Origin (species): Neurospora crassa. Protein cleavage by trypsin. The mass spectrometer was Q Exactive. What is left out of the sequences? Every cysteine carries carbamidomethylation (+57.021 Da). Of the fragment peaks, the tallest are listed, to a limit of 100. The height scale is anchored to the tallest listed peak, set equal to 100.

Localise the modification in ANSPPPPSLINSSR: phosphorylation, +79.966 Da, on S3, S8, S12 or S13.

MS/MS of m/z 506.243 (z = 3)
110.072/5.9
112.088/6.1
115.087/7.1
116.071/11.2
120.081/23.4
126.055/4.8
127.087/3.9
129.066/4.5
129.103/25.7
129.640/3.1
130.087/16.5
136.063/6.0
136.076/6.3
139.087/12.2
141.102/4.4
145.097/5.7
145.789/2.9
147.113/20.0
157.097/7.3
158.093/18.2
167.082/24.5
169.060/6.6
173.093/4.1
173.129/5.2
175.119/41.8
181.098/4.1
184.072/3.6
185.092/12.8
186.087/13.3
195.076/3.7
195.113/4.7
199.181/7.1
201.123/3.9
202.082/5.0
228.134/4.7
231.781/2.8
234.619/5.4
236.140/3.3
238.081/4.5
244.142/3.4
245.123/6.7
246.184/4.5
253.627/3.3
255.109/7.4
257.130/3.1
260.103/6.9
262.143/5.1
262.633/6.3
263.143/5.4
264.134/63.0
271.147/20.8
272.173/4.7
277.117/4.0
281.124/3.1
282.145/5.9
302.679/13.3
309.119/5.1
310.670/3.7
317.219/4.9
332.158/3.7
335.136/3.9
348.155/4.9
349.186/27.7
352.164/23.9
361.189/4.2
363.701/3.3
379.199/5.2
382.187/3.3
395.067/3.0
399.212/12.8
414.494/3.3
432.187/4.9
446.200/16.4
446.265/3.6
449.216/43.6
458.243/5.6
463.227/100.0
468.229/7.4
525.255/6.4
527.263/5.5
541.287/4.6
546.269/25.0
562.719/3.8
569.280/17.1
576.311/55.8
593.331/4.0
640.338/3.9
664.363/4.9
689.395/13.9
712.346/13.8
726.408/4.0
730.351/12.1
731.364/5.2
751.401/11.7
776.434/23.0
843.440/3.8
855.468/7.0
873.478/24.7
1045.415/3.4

The peptide is ANS[+79.9663]PPPPSLINSSR, with the modification on S3. The evidence from y(7) at 776.434 and y(8) at 873.478 fits S3 and not S8. The assignment to S3 agrees with y(3) at 349.186, y(4) at 463.227 and y(5) at 576.311, while the assignment to S12 does not. The evidence from y(3) at 349.186, y(4) at 463.227 and y(5) at 576.311 fits S3 and not S13.

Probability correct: 0.99
Annotated peaks: Imm-R-NH3 112.09; internal-PS-CO 157.10; a(2) 158.09; internal-PS-H2O 167.08; b(2)-NH3 169.06; internal-SL-CO 173.13; y(1) 175.12; internal-NS-H2O 184.07; internal-PS 185.09; b(2) 186.09; internal-PP 195.11; internal-SL 201.12; internal-NS 202.08; internal-IN 228.13; y(2)-H2O 244.14; y(2)-NH3 245.12; b(3)-H3PO4 255.11; internal-PPS-H2O 264.13; internal-PPS 282.15; y(3)-NH3 332.16; y(3) 349.19; b(4)-H3PO4 352.16; internal-PPPS 379.20; y(4)-NH3 446.20; b(5)-H3PO4 449.22; y(4) 463.23; b(6)-H3PO4 546.27; y(5) 576.31; y(6) 689.40; b(8)-H3PO4 730.35; y(7) 776.43; b(9)-H3PO4 843.44; y(8)-H2O 855.47; y(8) 873.48